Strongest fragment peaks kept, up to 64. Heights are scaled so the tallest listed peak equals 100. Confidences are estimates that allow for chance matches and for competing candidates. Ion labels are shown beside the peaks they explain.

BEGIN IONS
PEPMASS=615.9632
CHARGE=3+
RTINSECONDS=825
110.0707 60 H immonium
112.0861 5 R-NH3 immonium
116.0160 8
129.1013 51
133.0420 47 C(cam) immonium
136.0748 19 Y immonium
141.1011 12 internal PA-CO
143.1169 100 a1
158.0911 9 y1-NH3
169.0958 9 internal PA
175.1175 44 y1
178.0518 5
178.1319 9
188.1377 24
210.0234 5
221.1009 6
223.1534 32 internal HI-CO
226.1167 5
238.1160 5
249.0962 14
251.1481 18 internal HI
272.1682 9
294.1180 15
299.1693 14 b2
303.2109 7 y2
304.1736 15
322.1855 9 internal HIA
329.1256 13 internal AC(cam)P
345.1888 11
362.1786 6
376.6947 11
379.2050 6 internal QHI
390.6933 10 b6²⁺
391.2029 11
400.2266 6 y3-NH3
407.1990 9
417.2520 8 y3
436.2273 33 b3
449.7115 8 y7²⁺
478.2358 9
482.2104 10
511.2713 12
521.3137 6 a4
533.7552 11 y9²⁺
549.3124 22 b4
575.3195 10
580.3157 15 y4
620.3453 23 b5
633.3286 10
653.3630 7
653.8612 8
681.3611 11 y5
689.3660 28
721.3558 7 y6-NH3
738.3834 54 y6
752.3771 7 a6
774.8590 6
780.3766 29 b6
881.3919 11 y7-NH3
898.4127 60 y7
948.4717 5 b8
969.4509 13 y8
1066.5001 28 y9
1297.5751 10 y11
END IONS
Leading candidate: (cam)-LQHIAC(cam)PAC(cam)GTYNKR (likely)
Neutral mass: 1844.868 Da

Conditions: The sample comes from Streptomyces coelicolor A3(2). Recorded for this sample: strain: A3(2); material: 70S ribosome fraction; genotype: wild type; treatment: untreated. Cleavage enzyme: trypsin. Mass spectrometer Q Exactive, fragmentation HCD.